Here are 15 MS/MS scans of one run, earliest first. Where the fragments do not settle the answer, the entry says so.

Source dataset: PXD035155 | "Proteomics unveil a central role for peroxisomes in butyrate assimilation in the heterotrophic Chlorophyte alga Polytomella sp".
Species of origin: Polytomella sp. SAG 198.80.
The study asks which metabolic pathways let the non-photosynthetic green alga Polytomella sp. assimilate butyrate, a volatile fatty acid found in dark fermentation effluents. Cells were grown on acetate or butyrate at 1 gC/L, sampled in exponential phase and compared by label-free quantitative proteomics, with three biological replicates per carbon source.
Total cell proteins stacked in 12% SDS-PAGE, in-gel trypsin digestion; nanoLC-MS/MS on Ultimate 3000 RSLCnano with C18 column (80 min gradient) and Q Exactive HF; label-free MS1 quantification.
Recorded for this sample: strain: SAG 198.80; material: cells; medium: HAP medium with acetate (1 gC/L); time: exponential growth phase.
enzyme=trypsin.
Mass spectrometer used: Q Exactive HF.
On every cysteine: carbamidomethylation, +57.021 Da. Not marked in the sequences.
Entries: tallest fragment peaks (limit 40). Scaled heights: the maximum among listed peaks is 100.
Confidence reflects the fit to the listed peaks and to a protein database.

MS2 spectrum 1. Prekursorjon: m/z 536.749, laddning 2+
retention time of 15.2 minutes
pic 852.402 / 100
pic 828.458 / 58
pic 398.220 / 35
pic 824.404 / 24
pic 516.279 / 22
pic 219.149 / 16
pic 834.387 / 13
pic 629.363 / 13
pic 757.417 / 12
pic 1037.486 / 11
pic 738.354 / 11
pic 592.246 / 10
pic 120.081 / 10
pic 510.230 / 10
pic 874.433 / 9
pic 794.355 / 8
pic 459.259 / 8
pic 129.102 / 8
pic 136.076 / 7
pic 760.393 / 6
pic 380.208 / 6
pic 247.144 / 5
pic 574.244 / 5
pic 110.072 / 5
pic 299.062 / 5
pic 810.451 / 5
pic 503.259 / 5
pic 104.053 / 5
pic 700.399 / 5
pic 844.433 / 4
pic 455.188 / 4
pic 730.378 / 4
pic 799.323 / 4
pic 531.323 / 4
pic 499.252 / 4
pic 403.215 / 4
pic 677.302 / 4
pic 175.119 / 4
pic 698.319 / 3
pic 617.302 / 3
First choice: FIHPNEGGMA
Confidence: 0.45
Precursor neutral mass: 1071.483 Da
Annotation: 104.053 -> Imm-M, 110.072 -> Imm-H, 120.081 -> Imm-F, 380.208 -> b3-H2O, 398.220 -> b3, 455.188 -> internal-PNEGG, 738.354 -> b6, 824.404 -> a8, 834.387 -> b8-H2O, 852.402 -> b8

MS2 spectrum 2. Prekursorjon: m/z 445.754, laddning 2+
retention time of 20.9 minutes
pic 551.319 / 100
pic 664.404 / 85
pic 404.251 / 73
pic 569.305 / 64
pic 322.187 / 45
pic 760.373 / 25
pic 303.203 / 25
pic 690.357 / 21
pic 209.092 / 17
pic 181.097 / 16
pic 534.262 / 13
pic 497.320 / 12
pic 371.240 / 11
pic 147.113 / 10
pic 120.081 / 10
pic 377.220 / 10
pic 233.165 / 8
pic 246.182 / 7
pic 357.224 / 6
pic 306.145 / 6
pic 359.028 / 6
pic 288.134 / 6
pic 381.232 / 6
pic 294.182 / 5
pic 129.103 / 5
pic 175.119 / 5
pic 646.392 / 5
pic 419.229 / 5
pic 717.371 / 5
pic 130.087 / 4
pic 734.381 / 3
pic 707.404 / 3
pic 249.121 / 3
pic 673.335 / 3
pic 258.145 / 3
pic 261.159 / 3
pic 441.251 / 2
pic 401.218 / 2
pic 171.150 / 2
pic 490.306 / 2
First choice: EPLFTGVK
Confidence: 0.99
Calculated monoisotopic mass: 889.4909 Da
Bonds covered: 7 of 7
Precursor neutral mass: 889.493 Da
Annotation: 120.081 -> Imm-F, 129.103 -> y1-H2O, 130.087 -> y1-NH3, 147.113 -> y1, 209.092 -> b2-H2O, 233.165 -> internal-LF-CO, 246.182 -> y2, 258.145 -> internal-TGV, 261.159 -> internal-LF, 288.134 -> internal-FTG-H2O, 303.203 -> y3, 306.145 -> internal-FTG, 381.232 -> y7(2+), 404.251 -> y4, 419.229 -> internal-LFTG, 551.319 -> y5, 646.392 -> y6-H2O, 664.404 -> y6

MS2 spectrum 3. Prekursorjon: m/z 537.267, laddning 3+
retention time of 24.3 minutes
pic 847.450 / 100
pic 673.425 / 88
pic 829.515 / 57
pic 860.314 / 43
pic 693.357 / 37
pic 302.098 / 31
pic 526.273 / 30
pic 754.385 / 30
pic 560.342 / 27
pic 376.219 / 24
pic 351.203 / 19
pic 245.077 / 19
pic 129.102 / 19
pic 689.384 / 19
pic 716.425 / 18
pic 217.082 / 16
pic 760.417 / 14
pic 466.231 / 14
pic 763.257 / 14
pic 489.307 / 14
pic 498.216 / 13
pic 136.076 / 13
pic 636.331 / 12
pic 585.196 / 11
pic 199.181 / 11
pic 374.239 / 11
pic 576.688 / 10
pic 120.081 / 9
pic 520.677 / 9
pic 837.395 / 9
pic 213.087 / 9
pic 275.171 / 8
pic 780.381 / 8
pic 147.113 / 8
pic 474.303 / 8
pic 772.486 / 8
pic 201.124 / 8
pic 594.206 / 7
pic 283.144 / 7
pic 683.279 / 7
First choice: FKPDLGDGSGVADGFK
Confidence: 0.90
Calculated monoisotopic mass: 1608.7784 Da
Bonds covered: 6 of 15
Precursor neutral mass: 1608.779 Da
Annotation: 120.081 -> Imm-F, 129.102 -> y1-H2O, 147.113 -> y1, 351.203 -> y3, 466.231 -> y4, 636.331 -> y6, 693.357 -> y7, 780.381 -> y8

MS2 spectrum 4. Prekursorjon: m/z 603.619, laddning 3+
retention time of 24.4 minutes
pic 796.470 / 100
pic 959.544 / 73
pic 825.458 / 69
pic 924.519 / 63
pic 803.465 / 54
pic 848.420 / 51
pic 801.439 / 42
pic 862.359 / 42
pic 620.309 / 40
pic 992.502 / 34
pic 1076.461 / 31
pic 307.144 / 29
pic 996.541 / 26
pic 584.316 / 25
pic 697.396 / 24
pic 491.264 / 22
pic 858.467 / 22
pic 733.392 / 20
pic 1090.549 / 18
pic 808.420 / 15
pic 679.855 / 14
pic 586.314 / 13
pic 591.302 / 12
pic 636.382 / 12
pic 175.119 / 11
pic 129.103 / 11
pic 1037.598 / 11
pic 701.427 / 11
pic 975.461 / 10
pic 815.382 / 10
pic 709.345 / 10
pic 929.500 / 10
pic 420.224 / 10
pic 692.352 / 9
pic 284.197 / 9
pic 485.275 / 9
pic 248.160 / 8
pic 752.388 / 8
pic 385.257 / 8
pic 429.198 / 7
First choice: NM(ox)KLDEDVDLEAICK
Confidence: 0.99
Calculated monoisotopic mass: 1807.8332 Da
Bonds covered: 7 of 14
Precursor neutral mass: 1807.835 Da
Annotation: 129.103 -> y1-H2O, 307.144 -> y2, 420.224 -> y3, 429.198 -> internal-DLEA, 491.264 -> y4, 620.309 -> y5, 733.392 -> y6, 848.420 -> y7, 862.359 -> b7, 1076.461 -> b9

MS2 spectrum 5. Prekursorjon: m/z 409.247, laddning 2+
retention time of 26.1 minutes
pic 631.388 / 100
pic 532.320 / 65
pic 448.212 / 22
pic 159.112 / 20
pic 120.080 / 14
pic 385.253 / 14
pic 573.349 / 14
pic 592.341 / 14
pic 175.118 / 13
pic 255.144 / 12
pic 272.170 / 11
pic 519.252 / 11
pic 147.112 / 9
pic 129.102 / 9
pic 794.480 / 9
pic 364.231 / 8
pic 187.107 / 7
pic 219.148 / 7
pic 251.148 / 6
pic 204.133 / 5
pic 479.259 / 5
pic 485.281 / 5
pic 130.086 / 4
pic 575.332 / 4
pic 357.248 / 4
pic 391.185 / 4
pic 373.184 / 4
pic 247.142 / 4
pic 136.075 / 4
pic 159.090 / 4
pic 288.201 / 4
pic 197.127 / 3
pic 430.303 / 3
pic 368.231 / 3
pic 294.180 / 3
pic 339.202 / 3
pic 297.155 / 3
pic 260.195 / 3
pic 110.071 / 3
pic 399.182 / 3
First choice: SVVFLPR
Confidence: 0.90
Calculated monoisotopic mass: 816.4858 Da
Bonds covered: 5 of 6
Precursor neutral mass: 816.479 Da
Annotation: 120.080 -> Imm-F, 159.112 -> a2, 175.118 -> y1, 187.107 -> b2, 219.148 -> internal-VF-CO, 247.142 -> internal-VF, 255.144 -> y2-NH3, 272.170 -> y2, 385.253 -> y3, 532.320 -> y4, 631.388 -> y5

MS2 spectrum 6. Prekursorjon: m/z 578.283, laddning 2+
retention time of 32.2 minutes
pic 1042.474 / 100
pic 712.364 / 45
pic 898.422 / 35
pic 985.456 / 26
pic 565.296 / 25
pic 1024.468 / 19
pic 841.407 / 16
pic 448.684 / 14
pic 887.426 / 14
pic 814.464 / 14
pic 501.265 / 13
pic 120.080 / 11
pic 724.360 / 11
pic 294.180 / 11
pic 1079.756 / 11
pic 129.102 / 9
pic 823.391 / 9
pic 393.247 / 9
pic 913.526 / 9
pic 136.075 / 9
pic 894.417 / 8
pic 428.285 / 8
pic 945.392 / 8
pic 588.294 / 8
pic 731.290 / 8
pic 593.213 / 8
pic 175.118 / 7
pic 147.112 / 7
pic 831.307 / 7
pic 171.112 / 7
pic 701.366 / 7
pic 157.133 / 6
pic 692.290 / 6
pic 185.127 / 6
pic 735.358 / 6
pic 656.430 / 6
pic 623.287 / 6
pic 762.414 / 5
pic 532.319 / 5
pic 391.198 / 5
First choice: IGSGEFGDVFK
Confidence: 0.99
Calculated monoisotopic mass: 1154.5608 Da
Bonds covered: 9 of 10
Precursor neutral mass: 1154.551 Da
Annotation: 120.080 -> Imm-F, 129.102 -> y1-H2O, 147.112 -> y1, 171.112 -> b2, 294.180 -> y2, 393.247 -> y3, 565.296 -> y5, 712.364 -> y6, 823.391 -> y7-H2O, 841.407 -> y7, 898.422 -> y8, 985.456 -> y9, 1024.468 -> y10-H2O, 1042.474 -> y10

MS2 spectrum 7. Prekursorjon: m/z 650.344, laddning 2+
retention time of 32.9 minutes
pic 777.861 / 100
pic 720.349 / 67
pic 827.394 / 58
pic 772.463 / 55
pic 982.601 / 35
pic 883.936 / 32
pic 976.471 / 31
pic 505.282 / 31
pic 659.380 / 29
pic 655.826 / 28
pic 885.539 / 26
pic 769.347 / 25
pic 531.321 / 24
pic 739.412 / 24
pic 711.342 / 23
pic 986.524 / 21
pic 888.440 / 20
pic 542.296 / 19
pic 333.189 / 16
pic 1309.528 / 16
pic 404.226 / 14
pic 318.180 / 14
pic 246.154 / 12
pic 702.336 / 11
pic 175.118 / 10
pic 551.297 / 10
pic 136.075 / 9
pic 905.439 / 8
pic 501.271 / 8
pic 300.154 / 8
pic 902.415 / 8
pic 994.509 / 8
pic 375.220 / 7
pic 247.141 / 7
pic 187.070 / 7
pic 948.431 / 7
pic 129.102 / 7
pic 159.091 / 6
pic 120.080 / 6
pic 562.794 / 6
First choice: SDDPILQGVSLR
Confidence: 0.98
Calculated monoisotopic mass: 1298.6830 Da
Bonds covered: 6 of 11
Precursor neutral mass: 1298.673 Da
Annotation: 175.118 -> y1, 531.321 -> y5, 659.380 -> y6, 772.463 -> y7, 885.539 -> y8, 982.601 -> y9

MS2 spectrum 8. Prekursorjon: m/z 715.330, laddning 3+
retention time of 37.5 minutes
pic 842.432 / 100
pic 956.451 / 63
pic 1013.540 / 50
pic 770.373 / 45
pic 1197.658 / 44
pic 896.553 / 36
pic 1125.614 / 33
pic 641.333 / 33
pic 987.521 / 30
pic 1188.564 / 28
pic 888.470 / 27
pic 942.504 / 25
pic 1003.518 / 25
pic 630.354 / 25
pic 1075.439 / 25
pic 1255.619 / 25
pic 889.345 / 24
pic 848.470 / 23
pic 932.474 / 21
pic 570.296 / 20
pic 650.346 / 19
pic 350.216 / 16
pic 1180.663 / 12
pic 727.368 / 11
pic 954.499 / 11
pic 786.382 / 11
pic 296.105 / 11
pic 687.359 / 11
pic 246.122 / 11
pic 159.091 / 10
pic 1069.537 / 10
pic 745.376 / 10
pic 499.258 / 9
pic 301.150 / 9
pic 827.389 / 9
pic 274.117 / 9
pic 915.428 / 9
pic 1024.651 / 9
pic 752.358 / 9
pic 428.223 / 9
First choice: SWEDDKQWLWEAAAGSHK
Confidence: 0.99
Calculated monoisotopic mass: 2142.9759 Da
Bonds covered: 9 of 17
Precursor neutral mass: 2142.968 Da
Annotation: 159.091 -> Imm-W, 246.122 -> a2, 274.117 -> b2, 428.223 -> y4, 499.258 -> y5, 570.296 -> y6, 641.333 -> y7, 752.358 -> y8-H2O, 770.373 -> y8, 956.451 -> y9, 1069.537 -> y10, 1075.439 -> b8, 1255.619 -> y11

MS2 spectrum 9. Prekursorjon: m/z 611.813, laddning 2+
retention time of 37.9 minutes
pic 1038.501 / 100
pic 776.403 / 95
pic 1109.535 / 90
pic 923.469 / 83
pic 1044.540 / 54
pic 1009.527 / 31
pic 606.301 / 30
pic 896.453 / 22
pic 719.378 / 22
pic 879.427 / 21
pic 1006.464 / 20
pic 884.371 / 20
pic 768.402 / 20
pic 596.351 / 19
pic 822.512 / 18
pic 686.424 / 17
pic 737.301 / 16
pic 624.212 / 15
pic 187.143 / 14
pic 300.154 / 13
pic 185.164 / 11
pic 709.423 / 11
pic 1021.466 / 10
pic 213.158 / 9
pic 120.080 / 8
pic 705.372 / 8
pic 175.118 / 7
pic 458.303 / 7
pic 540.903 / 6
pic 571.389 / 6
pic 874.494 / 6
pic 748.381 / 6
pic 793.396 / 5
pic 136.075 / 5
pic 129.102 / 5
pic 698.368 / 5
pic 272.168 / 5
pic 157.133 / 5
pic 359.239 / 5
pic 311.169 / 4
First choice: IEGFKSGSNQR
Confidence: 0.25
Precursor neutral mass: 1221.611 Da
Annotation: 120.080 -> Imm-F, 175.118 -> y1, 300.154 -> b3, 719.378 -> b7, 776.403 -> y7, 923.469 -> y8, 1109.535 -> y10

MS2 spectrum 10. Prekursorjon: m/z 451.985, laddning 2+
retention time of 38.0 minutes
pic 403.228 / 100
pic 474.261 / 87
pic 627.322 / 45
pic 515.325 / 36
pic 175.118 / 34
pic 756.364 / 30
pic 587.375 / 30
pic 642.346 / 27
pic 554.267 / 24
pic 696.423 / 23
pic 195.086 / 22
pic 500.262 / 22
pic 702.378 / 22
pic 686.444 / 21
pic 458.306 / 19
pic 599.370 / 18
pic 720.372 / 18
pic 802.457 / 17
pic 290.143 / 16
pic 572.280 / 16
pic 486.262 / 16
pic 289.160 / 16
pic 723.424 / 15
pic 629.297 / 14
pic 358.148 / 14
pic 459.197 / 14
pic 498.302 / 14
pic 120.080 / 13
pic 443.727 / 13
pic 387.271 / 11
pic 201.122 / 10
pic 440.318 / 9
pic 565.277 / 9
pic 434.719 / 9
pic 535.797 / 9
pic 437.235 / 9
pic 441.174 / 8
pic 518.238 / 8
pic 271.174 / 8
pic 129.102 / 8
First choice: no confident match
Precursor neutral mass: 901.955 Da

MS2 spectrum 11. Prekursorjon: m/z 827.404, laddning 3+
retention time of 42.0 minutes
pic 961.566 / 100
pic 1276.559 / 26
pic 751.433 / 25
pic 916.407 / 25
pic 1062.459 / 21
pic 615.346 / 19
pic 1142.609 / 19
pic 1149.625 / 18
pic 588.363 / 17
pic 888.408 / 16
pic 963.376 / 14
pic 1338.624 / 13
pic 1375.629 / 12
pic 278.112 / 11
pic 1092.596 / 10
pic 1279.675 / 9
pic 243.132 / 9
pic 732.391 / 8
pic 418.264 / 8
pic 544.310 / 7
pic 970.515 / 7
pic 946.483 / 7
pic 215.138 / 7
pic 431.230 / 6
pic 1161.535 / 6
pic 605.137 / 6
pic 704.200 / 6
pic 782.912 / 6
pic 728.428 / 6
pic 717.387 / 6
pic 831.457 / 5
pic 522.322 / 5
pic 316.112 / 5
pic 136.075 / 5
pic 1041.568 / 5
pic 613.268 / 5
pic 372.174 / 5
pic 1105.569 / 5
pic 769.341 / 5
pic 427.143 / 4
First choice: DRPEDVGFPPVEPVDVALSSQAR
Confidence: 0.90
Calculated monoisotopic mass: 2479.2343 Da
Bonds covered: 6 of 22
Precursor neutral mass: 2479.190 Da
Annotation: 732.391 -> y7, 769.341 -> b7, 782.912 -> y15(2+), 831.457 -> y8, 888.408 -> a8, 916.407 -> b8, 946.483 -> y9, 1142.609 -> y11, 1338.624 -> b12

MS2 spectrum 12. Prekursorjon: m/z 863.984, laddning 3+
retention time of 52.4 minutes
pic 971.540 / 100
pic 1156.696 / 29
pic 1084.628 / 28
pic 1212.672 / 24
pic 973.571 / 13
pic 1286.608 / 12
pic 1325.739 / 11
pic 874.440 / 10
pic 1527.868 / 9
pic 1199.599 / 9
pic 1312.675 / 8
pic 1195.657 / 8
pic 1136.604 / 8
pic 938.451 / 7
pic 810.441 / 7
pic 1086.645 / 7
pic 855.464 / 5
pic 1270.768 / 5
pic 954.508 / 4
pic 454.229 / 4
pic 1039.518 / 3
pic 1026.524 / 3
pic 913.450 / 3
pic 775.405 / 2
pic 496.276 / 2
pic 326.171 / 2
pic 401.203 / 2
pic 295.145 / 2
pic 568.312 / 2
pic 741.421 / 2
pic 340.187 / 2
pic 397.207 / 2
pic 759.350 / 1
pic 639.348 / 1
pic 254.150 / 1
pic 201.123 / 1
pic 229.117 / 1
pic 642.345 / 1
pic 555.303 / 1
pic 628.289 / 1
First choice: none found
Precursor neutral mass: 2588.930 Da

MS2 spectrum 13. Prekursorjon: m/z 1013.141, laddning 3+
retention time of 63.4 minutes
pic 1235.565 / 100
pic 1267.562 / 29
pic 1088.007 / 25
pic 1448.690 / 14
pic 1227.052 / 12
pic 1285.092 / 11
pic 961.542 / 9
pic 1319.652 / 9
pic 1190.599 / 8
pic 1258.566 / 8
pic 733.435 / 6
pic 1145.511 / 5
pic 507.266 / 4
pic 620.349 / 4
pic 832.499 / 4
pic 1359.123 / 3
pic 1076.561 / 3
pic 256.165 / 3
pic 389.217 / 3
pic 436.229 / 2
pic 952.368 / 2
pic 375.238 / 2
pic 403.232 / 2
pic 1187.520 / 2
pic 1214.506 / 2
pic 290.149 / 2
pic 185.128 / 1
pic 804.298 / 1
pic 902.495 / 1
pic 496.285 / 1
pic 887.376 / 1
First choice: no peptide assigned
Precursor neutral mass: 3036.401 Da

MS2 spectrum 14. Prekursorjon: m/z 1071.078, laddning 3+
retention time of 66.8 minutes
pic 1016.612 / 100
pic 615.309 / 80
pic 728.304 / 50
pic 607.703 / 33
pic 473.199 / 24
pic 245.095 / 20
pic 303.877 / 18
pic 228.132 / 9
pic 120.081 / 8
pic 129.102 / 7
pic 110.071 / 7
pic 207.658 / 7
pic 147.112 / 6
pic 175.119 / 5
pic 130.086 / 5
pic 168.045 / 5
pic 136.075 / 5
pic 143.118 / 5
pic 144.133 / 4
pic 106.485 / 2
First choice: no reliable match
Precursor neutral mass: 3210.212 Da

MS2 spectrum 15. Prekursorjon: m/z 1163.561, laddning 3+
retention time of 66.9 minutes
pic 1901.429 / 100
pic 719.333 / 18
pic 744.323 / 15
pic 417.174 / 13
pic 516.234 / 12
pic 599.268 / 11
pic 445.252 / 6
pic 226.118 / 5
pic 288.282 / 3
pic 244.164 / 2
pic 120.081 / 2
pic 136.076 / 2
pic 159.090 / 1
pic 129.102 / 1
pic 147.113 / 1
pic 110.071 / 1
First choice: no peptide assigned
Precursor neutral mass: 3487.661 Da